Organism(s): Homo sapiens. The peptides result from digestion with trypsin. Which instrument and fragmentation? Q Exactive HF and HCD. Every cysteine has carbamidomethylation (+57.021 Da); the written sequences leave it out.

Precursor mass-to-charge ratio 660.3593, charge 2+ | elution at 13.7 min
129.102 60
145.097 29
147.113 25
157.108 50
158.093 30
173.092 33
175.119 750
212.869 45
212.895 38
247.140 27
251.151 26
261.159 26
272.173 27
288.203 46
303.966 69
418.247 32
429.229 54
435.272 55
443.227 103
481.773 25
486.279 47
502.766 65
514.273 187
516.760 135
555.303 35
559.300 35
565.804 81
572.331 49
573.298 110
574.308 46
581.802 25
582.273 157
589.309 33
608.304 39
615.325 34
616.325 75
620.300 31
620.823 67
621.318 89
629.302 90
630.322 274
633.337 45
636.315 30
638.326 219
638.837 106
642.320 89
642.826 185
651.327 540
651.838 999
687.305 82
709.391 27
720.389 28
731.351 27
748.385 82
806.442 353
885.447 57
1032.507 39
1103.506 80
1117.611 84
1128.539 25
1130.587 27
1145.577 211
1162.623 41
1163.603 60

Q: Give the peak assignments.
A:
145.097,a2
157.108,y1-H2O
158.093,y1-NH3
173.092,b2
175.119,y1
261.159,internal FL
288.203,y2
418.247,y3-NH3
435.272,y3
443.227,b8++
481.773,y7++
486.279,a5
514.273,b5
516.760,b9++
555.303,y4-NH3
565.804,y9-NH3++
572.331,y4
573.298,b10++
574.308,y9++
616.325,y10-NH3++
651.838,precursor-NH3++
709.391,y5
720.389,a7
731.351,b7-NH3
748.385,b7
806.442,y6
885.447,b8
1032.507,b9
1130.587,y9-NH3

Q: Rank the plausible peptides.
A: ATGQRPHHFLR
How sure: firm, 99%

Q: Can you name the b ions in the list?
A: b2, b5, b7, b8, b9 and b10.